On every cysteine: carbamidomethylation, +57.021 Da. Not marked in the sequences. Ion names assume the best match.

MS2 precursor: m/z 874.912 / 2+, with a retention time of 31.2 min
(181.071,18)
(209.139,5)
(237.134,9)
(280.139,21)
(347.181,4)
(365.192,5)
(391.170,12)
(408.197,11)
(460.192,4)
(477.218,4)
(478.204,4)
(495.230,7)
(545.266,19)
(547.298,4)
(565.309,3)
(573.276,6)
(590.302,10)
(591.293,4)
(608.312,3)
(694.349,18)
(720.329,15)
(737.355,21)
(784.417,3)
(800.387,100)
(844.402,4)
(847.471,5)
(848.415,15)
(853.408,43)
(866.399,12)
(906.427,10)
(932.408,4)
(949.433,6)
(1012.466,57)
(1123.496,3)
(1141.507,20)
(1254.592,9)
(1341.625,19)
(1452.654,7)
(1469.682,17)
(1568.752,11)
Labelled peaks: y8 = 800.387; y10 = 1012.466; b2 = 280.139; b6 = 737.355; y11 = 1141.507; y5 = 545.266; y13 = 1341.625; b1 = 181.071; y14 = 1469.682; b6-NH3 = 720.329; b3-NH3 = 391.170; p-NH3++ = 866.399; y15 = 1568.752; b3 = 408.197; b5-H2O = 590.302; y12 = 1254.592; b4 = 495.230; y14-NH3 = 1452.654; b8 = 949.433; b8-NH3 = 932.408; b4-NH3 = 478.204; b4-H2O = 477.218; b5 = 608.312; y11-H2O = 1123.496
Assignment: [Carbamyl]-HVQSLEPDPGTPGSER - confident, 99%
Mods: carbamylation on the N-terminus; Calculated mass: 1747.8125 Da; Source protein: ADP-ribosylhydrolase ARH3 (ADPRS, Q9NX46); Organism: Homo sapiens; Observed mass: 1747.809 Da; Order not shown by the fragments: P7-D8, P9-T11, P12-R16

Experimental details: Organism(s): Homo sapiens. Sample conditions: strain: BT-474; material: cultured breast cancer cells; extract: full proteome, hydrophilic strong anion exchange fractionation; fraction: 11. The proteins had been digested by trypsin. How were the ions fragmented? By HCD.